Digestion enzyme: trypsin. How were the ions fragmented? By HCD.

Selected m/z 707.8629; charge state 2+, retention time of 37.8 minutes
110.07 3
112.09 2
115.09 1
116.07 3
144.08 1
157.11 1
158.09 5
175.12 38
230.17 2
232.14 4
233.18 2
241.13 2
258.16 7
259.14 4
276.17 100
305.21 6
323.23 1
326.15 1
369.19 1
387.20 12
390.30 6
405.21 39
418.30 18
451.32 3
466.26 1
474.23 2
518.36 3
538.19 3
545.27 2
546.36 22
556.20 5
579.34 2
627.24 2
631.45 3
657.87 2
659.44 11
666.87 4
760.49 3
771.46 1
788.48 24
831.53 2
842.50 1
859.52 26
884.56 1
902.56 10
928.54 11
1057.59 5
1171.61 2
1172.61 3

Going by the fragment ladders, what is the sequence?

For the precursor at m/z 707.8629 in charge state 2+, the neutral mass is 1413.711 Da.

Start at 19.018 (water plus a proton) and follow the y series from the C-terminus:
y1 175.12: +156.10 = R
y2 276.17: +101.05 = T
y3 405.21: +129.04 = E
y4 556.20: +150.99 = C(+47.98)
y5 627.24: +71.04 = A
Final y -> MH+: 787.48 = a gap, not read here

b fragments, read from the N-terminus, starting with one proton (1.007):
b1 418.30: +417.29 = L/I with the terminal +304.21
b2 546.36: +128.06 = Q
b3 659.44: +113.08 = L/I
b4 788.48: +129.04 = E
b5 859.52: +71.04 = A

With a calculated mass of 1413.709 Da, (+304.21)-LQLEAC(+47.98)ETR is the matched peptide. The masses do not tell L from I, so that choice is not read from the ladders.

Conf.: 90%
Explained peaks: {"y1": 175.12, "y2": 276.17, "y3": 405.21, "y4": 556.20, "y5": 627.24, "b1": 418.30, "b2": 546.36, "b3": 659.44, "b4": 788.48, "b5": 859.52, "y1-H2O": 157.11, "y1-NH3": 158.09, "y2-H2O": 258.16, "y2-NH3": 259.14, "y3-H2O": 387.20, "y4-H2O": 538.19, "b4-NH3": 771.46, "b5-NH3": 842.50, "a1": 390.30, "a2": 518.36, "a3": 631.45, "a4": 760.49, "a5": 831.53, "immonium R-NH3": 112.09, "tag ion": 305.21}